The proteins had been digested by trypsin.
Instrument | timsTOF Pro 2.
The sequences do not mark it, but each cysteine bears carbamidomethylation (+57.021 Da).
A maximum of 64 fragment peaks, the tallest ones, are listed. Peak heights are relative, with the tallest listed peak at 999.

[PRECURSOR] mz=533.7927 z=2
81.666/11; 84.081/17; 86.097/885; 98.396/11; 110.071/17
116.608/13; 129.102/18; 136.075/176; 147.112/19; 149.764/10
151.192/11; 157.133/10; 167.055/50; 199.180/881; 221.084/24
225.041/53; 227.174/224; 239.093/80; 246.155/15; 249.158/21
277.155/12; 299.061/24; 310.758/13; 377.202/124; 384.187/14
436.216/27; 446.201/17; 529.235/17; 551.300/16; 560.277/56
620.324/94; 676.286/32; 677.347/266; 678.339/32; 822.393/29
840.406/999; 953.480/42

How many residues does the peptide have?
Its length is 10 residues.

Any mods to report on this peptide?
No, nothing to report.

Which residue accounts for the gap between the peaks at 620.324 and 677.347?
The difference is 57.023, which corresponds to glycine (G), residue mass 57.021.

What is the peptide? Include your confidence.
IIYGGSVTEK (confident)

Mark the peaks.
84.08 (immonium K-NH3) | 86.10 (immonium L/I) | 129.10 (y1-H2O) | 136.08 (immonium Y) | 147.11 (y1) | 199.18 (a2) | 227.17 (b2) | 249.16 (IY-CO internal) | 277.16 (IY internal) | 377.20 (y3) | 620.32 (y6) | 677.35 (y7) | 822.39 (y8-H2O) | 840.41 (y8) | 953.48 (y9)

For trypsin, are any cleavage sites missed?
The peptide contains none.

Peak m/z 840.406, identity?
m/z 840.406 corresponds to y8, i.e. the last 8 residues (YGGSVTEK), charge 1+.